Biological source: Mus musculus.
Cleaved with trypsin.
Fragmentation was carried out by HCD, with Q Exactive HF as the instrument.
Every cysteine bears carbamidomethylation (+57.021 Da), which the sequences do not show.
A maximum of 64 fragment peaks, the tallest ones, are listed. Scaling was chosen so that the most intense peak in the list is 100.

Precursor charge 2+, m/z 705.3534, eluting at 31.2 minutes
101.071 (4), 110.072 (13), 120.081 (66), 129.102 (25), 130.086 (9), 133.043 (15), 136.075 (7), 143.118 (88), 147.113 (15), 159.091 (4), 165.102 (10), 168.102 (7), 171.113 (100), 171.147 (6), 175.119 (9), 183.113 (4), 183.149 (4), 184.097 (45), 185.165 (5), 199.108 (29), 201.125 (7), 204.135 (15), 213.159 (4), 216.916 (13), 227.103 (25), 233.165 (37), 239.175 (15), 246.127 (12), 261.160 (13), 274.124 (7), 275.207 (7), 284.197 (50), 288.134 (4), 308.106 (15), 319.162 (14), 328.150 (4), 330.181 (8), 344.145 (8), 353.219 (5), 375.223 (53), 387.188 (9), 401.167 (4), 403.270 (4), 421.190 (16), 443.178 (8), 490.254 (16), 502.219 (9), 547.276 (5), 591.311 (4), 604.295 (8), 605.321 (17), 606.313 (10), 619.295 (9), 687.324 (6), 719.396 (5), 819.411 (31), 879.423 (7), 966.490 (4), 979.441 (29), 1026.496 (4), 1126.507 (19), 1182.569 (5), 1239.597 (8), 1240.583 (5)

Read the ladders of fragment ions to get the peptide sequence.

Precursor record: m/z 705.3534 | charge 2+ | neutral mass 1408.692 Da.

Take water plus a proton (19.018) as the start and read the y series from the C-terminus:
y1 147.113: +128.095 = K
y(n) 375.223: +228.110 = a gap, perhaps D + L/I, or E + V, or M + P
y(n) 490.254: +115.031 = D
y(n) 619.295: +129.041 = E
y(n) 819.411: +200.116 = a gap, perhaps L/I + S, or T + V
y(n) 979.441: +160.030 = C(+57.02)
y(n) 1126.507: +147.066 = F
y(n) 1239.597: +113.090 = L/I
Gap between the last y ion and the whole peptide (MH+): 170.10 = a gap, perhaps A + V, or G + L/I

b series, N-terminal residue first, counted from a proton (1.007):
b2 171.113: +170.106 = a gap, perhaps A + V, or G + L/I
b3 284.197: +113.084 = L/I

Result: <170.106>LFC<200.116>ED<228.110>K, incomplete where a mass is shown. Mass does not tell L from I, so L stands for either.

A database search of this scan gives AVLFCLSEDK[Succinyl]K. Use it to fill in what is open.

170.106: AV, 170.106 by calculation
200.116: LS, 200.116 by calculation
228.110: K[Succinyl], 228.111 by calculation
Total: 1408.691 Da calculated, 1408.692 Da from the precursor.

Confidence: firm, 99%
Assigned peaks:
F immonium: 120.081
y1-H2O: 129.102
y1-NH3: 130.086
C(cam) immonium: 133.043
a2: 143.118
y1: 147.113
b2: 171.113
int LS-H2O: 183.113
int VL-CO: 185.165
int LS: 201.125
int VL: 213.159
int LF-CO: 233.165
int CL-CO: 246.127
int LF: 261.160
int CL: 274.124
b3: 284.197
int FC: 308.106
int DK[Succinyl]: 344.145
y2: 375.223
int LFC: 421.190
y3: 490.254
y4: 619.295
y6: 819.411
y7: 979.441
y8: 1126.507
y9: 1239.597